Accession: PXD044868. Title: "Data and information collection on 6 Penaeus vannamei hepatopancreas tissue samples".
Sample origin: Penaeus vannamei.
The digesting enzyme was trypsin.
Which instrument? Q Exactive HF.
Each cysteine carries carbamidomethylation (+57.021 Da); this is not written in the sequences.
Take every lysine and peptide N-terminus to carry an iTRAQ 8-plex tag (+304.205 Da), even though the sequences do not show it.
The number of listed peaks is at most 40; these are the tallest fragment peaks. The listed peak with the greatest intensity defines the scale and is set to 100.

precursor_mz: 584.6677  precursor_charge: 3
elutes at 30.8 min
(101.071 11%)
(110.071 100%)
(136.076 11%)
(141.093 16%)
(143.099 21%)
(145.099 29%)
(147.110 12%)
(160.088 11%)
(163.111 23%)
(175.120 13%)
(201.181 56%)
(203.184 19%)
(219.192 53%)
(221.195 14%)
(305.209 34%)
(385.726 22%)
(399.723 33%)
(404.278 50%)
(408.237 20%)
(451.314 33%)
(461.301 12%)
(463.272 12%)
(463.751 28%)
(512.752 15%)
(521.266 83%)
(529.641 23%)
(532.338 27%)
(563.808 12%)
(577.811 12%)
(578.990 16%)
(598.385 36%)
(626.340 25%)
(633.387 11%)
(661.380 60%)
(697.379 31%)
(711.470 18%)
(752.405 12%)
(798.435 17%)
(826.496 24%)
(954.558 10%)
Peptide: VQEHQDIKF
Est. probability: 99%
Other candidates: none close
Formula: C65[13C]14H126N20[15N]2O22 | Calculated mass: 1750.9827 Da | Precursor error: -0.8 ppm | Organism: Penaeus vannamei | Precursor neutral mass: 1750.981 Da | Cleavage: one end was not made by the enzyme | Residues the ladder does not order: K8-F9
Ions assigned: 598.385 y2+ +KF, 711.470 y3+ +I, 826.496 y4+ +D, 954.558 y5+ +Q, 404.278 b1+ +V, 532.338 b2+ +Q, 661.380 b3+ +E, 798.435 b4+ +H, 399.723 b4++, 463.751 b5++ +Q, 521.266 b6++ +D, 577.811 b7++ +I, 512.752 b6-NH3++, 633.387 a3+, 578.990 parent-NH3+++, 101.071 Imm-Q, 110.071 Imm-H